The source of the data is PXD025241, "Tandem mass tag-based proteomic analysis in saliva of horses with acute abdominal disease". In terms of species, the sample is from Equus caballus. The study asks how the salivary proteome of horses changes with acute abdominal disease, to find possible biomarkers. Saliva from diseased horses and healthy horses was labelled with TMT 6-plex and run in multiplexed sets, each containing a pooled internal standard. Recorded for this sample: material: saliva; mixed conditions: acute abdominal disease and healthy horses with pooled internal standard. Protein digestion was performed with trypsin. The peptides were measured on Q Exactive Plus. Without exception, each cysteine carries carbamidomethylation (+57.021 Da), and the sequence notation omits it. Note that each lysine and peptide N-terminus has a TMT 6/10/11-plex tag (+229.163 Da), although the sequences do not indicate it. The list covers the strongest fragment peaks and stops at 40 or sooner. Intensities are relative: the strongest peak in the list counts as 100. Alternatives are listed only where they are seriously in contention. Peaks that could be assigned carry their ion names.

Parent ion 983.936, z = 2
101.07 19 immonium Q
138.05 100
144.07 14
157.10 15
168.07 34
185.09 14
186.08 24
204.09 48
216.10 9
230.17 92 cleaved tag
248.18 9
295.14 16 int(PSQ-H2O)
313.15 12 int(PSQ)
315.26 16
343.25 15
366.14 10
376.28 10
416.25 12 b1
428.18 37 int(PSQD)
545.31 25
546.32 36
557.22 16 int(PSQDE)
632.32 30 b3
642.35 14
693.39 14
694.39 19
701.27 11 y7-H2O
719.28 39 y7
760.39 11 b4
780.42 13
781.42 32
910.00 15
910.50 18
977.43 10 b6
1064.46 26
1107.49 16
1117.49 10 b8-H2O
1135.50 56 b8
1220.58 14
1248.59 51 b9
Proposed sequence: WTDQGCSALPSQDEGS, high, 90%
PTMs: only the fixed ones
Chemical formula: C78[13C]4H124N21[15N]O32S
Intensity explained: 43%
Bond coverage: 6 of 15
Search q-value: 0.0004
From protein: Polymeric immunoglobulin receptor (PIGR, A0A9L0T780)
Residues: 600-615